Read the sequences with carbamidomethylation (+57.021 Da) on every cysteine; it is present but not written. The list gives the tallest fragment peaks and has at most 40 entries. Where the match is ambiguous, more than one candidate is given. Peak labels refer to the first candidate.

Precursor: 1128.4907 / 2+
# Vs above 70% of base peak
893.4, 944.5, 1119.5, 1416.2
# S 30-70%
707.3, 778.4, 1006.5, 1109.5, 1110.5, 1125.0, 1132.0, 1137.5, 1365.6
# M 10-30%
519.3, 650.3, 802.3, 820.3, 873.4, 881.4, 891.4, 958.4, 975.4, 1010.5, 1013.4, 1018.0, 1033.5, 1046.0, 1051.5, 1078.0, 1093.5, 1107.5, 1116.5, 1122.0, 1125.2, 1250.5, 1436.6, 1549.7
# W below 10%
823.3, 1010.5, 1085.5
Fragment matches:
y_8	893.4
y_10	1137.5
y_6	707.3
y_9	1006.5
y_7	778.4
y_11	1365.6
y_18(2+)	1078.0
y_12	1436.6
b_7	820.3
b_8	891.4
b_10	1250.5
y_17(2+)	1013.4
b_8-H2O	873.4
b_13 or y_13	1549.7
y_4	519.3
b_7-H2O	802.3
y_5	650.3
Ranking:
* TESEEMLAK[Succinyl]MLDAGMNVMR 90%
Modified residues: succinylation on K9
Chemical formula: C91H154N24O34S4
Calculated mass: 2254.9942 Da
Error: -12.1 ppm
Intensity explained: 43%
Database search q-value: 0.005
Measured neutral mass: 2254.967 Da
Residues the ladder does not order: S3-L7, N16-R19

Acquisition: The twelve runs share the code Eco41 and fall into three coded groups (A, C, D), four runs each. For digestion, trypsin was used. The fragment scans are low resolution (about ±0.5 m/z).